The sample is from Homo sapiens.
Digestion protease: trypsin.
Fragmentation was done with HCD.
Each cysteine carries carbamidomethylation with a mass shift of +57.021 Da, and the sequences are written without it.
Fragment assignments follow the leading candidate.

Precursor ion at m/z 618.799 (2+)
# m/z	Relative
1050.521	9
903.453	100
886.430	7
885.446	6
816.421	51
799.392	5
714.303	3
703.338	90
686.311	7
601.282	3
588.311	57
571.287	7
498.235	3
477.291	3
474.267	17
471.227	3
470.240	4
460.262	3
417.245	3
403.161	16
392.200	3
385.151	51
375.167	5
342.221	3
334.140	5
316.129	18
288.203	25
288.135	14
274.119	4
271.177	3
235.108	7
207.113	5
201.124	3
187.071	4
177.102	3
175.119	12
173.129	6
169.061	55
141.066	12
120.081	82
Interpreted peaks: [(175.12, "y1 +R"), (288.20, "y2 +L"), (417.25, "y3 +E"), (474.27, "y4 +G"), (588.31, "y5 +N"), (703.34, "y6 +D"), (816.42, "y7 +L"), (903.45, "y8 +S"), (1050.52, "y9 +F"), (187.07, "b2 +[Acetyl]-SG"), (334.14, "b3 +F"), (271.18, "y2-NH3"), (571.29, "y5-NH3"), (686.31, "y6-NH3"), (799.39, "y7-NH3"), (885.45, "y8-H2O"), (886.43, "y8-NH3"), (169.06, "b2-H2O"), (316.13, "b3-H2O"), (403.16, "b4-H2O"), (173.13, "int(SL-CO)"), (201.12, "int(SL)"), (207.11, "int(FS-CO)"), (235.11, "int(FS)"), (120.08, "F immonium")]
Proposed peptides: {"[Acetyl]-SGFSLDNGELR": "99%"}
Modifications: acetylation on the N-terminus
Chemical formula: C52H81N15O20
Explained intensity: 84%
Bond coverage: 9 of 10
Source protein: NSFL1 cofactor p47 (NSFL1C, Q9UNZ2)
Protein positions: 189-199
Order not shown by the fragments: S1-G2